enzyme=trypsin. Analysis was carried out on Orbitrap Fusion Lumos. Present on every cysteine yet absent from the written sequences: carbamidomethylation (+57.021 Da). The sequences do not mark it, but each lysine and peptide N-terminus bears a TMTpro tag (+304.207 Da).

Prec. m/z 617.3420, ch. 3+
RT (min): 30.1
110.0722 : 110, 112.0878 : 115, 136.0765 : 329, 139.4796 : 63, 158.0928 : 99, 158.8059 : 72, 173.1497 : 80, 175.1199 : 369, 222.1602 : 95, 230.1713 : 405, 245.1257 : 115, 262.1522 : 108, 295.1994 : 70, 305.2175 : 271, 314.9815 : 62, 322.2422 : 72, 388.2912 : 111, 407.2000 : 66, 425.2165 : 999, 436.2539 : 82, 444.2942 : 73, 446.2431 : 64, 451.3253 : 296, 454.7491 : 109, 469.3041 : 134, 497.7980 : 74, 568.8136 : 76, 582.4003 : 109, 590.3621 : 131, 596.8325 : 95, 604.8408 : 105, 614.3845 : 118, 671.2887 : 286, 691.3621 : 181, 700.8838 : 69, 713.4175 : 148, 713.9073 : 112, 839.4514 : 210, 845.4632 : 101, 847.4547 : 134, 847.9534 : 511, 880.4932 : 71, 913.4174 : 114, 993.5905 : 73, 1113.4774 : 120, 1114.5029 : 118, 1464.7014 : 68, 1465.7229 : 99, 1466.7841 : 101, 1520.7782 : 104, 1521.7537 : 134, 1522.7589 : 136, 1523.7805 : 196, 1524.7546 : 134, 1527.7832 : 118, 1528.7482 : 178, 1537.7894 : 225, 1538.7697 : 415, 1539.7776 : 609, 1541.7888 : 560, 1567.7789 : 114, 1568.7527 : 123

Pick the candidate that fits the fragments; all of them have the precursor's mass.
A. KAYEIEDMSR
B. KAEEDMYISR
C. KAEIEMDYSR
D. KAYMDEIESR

KAEIEMDYSR (C). Matched ions (b and y): 3 for A, 5 for B, 8 for C and 3 for D.

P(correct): 0.99
What each peak is: y(1) at 175.1199; y(2) at 262.1522; y(3) at 425.2165; y(5) at 671.2887; y(7) at 913.4174; y(9) at 1113.4774; b(3)²⁺ at 469.3041; b(5)²⁺ at 590.3621; y(1)-NH3 at 158.0928; y(2)-NH3 at 245.1257; y(3)-H2O at 407.2000; immonium R-NH3 at 112.0878; immonium Y at 136.0765; intact tag at 305.2175